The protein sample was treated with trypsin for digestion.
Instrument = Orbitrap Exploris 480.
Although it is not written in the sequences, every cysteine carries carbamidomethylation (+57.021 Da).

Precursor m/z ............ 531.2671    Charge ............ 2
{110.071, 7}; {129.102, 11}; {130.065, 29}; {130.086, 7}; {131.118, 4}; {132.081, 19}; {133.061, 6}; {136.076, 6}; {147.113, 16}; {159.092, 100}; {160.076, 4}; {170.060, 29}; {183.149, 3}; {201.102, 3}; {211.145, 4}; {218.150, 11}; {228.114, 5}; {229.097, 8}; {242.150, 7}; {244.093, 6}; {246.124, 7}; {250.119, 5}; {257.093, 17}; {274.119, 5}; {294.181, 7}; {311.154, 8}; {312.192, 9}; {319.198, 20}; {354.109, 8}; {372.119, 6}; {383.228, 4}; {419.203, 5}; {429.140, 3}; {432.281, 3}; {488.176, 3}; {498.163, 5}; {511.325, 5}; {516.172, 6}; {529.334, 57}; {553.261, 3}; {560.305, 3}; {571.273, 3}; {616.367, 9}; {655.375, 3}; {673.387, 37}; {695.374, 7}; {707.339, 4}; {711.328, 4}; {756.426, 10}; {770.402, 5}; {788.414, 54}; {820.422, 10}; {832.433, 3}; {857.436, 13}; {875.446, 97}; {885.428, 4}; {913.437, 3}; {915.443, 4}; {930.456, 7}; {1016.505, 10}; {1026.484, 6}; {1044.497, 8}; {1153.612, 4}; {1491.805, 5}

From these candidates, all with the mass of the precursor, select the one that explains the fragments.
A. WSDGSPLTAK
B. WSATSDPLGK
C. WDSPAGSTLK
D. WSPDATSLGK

A, that is, WSDGSPLTAK. Matches among the b and y ions: 10 for A, 4 for B, 3 for C and 4 for D.

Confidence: 0.99
What each peak is: y(1)-H2O at 129.102, y(1)-NH3 at 130.086, y(1) at 147.113, W immonium at 159.092, internal PL-CO at 183.149, internal PL at 211.145, y(2) at 218.150, a(2) at 246.124, b(2) at 274.119, internal PLT-H2O at 294.181, internal PLT at 312.192, y(3) at 319.198, internal PLTA at 383.228, y(4) at 432.281, y(5)-H2O at 511.325, y(5) at 529.334, y(6) at 616.367, y(7)-H2O at 655.375, y(7) at 673.387, y(8)-H2O at 770.402, y(8) at 788.414, y(9)-H2O at 857.436, y(9) at 875.446